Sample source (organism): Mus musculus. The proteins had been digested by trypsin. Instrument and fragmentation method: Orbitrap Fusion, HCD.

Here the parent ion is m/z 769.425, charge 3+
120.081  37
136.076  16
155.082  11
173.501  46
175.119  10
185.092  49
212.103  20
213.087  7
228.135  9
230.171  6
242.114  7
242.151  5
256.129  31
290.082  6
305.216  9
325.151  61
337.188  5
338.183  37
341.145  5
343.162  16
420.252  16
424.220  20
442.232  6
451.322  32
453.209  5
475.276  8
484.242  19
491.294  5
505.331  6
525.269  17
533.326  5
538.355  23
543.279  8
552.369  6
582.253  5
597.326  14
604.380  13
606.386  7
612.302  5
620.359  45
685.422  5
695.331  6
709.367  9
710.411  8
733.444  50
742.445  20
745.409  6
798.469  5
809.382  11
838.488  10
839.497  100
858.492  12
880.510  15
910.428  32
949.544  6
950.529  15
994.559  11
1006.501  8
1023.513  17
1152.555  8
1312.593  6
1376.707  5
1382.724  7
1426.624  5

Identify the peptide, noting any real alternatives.
  [Acetyl]-AAASVTSPGSLELLQPGFSK[TMTpro], confident, 99%

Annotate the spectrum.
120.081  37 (imm F)
136.076  16 (none)
155.082  11 (internal PG)
173.501  46 (none)
175.119  10 (none)
185.092  49 (b2)
212.103  20 (none)
213.087  7 (none)
228.135  9 (a3)
230.171  6 (none)
242.114  7 (internal SPG)
242.151  5 (internal LQ)
256.129  31 (b3)
290.082  6 (none)
305.216  9 (intact tag)
325.151  61 (b4-H2O)
337.188  5 (none)
338.183  37 (none)
341.145  5 (none)
343.162  16 (b4)
420.252  16 (y5++)
424.220  20 (b5-H2O)
442.232  6 (b5)
451.322  32 (y1)
453.209  5 (none)
475.276  8 (y6-H2O++)
484.242  19 (internal PGSLE)
491.294  5 (none)
505.331  6 (none)
525.269  17 (b6-H2O)
533.326  5 (none)
538.355  23 (y2)
543.279  8 (b6)
552.369  6 (none)
582.253  5 (none)
597.326  14 (internal PGSLEL)
604.380  13 (none)
606.386  7 (none)
612.302  5 (b7-H2O)
620.359  45 (none)
685.422  5 (y3)
695.331  6 (none)
709.367  9 (none)
710.411  8 (none)
733.444  50 (none)
742.445  20 (y4)
745.409  6 (none)
798.469  5 (none)
809.382  11 (none)
838.488  10 (none)
839.497  100 (y5)
858.492  12 (none)
880.510  15 (none)
910.428  32 (none)
949.544  6 (y6-H2O)
950.529  15 (y6-NH3)
994.559  11 (none)
1006.501  8 (none)
1023.513  17 (none)
1152.555  8 (none)
1312.593  6 (none)
1376.707  5 (none)
1382.724  7 (none)
1426.624  5 (none)
Likely interfering peptide: [TMTpro]-SLDLFNC[Carbamidomethyl]EITNLEDYR, 3+, precursor 769.38. Ions: 175.119: y1 | 338.183: y2 | 453.209: y3 | 505.331: b2 | 582.253: y4 | 620.359: b3 | 733.444: b4 | 809.382: y6 | 880.510: b5 | 910.428: y7 | 994.559: b6 | 1023.513: y8 | 1152.555: y9 | 1312.593: y10 | 1426.624: y11